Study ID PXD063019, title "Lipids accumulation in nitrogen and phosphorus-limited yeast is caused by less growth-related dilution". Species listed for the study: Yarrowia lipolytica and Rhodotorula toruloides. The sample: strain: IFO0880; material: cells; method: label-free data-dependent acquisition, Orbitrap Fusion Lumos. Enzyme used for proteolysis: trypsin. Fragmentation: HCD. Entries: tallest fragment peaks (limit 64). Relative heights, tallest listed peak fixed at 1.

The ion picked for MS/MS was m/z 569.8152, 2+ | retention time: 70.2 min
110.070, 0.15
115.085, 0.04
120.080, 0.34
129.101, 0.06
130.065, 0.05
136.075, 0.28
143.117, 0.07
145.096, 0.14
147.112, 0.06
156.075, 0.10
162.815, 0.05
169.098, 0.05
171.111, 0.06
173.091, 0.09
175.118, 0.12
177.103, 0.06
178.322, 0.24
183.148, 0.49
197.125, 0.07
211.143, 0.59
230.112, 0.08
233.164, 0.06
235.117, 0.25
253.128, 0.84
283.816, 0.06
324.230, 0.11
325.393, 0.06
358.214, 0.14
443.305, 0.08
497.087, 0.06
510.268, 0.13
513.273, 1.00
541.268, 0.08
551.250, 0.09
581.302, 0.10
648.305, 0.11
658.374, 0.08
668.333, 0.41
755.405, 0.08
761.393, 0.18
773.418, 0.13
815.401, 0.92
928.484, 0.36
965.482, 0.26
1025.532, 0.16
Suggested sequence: IPIFSASGLPH
Conf.: high
Other candidates: none
Modified residues: none
Formula: C54H83N13O14
Calculated monoisotopic mass: 1137.6182 Da
Matched intensity: 72%
Neutral mass: 1137.616 Da
Termini: one end was not made by the enzyme
Annotation: Imm-H at 110.070 | Imm-F at 120.080 | internal GL-28 at 143.117 | y1 at 156.075 | internal GL at 171.111 | a2 at 183.148 | b2 at 211.143 | y2-18 at 235.117 | y2 at 253.128 | b3 at 324.230 | internal PIF at 358.214 | y5 at 510.268 | y10^2+ at 513.273 | y6 at 581.302 | y7 at 668.333 | b8-18 at 755.405 | b8 at 773.418 | y8 at 815.401 | y9 at 928.484 | y10 at 1025.532